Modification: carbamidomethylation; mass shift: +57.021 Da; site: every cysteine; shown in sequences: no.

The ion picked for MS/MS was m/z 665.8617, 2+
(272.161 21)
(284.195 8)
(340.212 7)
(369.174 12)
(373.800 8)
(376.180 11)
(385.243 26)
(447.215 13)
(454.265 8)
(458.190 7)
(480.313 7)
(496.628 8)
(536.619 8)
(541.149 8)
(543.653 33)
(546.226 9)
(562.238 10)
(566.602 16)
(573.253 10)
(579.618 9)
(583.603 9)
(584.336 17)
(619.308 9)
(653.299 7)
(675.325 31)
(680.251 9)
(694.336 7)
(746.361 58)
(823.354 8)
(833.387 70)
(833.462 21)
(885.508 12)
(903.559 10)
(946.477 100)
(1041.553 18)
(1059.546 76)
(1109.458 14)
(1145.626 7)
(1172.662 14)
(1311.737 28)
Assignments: 946.477: y9, 1059.546: y10, 833.387: y8, 746.361: y7, 675.325: y6, 385.243: b4, 272.161: b3, 1041.553: y10-H2O, 1172.662: y11, 447.215: y4, 376.180: y3, 562.238: y5, 284.195: int GLI, 480.313: b5-H2O
Putative peptide: TGLILSALDADNK
Estimated confidence: 99%
Chemical formula: C57H99N15O21
Mass error: -3.9 ppm
Explained intensity: 61%
Measured neutral mass: 1329.709 Da
Residues whose order the peaks leave open: T1-G2, D11-K13

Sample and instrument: Proteins were subjected to digestion with trypsin. Instrument used: timsTOF Pro.